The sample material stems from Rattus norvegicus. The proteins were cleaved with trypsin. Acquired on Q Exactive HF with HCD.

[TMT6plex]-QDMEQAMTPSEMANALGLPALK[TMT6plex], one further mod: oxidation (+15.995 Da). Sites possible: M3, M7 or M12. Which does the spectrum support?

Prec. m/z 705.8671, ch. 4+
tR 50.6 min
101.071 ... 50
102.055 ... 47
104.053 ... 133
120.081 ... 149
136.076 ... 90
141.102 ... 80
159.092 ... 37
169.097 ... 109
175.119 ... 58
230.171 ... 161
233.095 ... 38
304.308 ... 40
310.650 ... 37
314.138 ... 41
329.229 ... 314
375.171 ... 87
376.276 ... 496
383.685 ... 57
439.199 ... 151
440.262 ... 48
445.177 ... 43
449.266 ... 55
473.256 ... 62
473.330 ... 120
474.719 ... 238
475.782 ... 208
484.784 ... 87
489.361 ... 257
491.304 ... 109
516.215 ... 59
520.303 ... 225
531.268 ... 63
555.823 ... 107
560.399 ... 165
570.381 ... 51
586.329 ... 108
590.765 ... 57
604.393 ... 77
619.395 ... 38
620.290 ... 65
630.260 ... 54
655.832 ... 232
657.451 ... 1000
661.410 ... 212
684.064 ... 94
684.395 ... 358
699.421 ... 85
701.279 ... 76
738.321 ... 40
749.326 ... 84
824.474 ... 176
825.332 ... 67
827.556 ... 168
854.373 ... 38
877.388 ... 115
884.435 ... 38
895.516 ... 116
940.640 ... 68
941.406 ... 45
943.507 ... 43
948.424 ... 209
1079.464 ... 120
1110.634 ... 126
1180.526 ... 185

The peptide is [TMT6plex]-QDM[Oxidation]EQAMTPSEMANALGLPALK[TMT6plex], with the modification on M3. Agreement with b4 at 749.326, b5 at 877.388 and b6 at 948.424 is found for M3 but not for M7. Ion evidence (b6 at 948.424, b7 at 1079.464 and b8 at 1180.526) fits M3, not M12.

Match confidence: 0.99
Assigned peaks:
- y1, 376.276
- y2, 489.361
- y3, 560.399
- y4, 657.451
- y4(2+), 329.229
- y6, 827.556
- y7, 940.640
- b2, 473.256
- b3, 620.290
- b4, 749.326
- b5, 877.388
- b6, 948.424
- b7, 1079.464
- b8, 1180.526
- b6-CH4SO, 884.435
- int PA-CO, 141.102
- int PA, 169.097
- int MT, 233.095
- int PSE, 314.138
- int PSEM, 445.177
- int PSEMA, 516.215
- int PSEMAN, 630.260
- immonium Q, 101.071
- immonium E, 102.055
- immonium M, 104.053
- cleaved tag, 230.171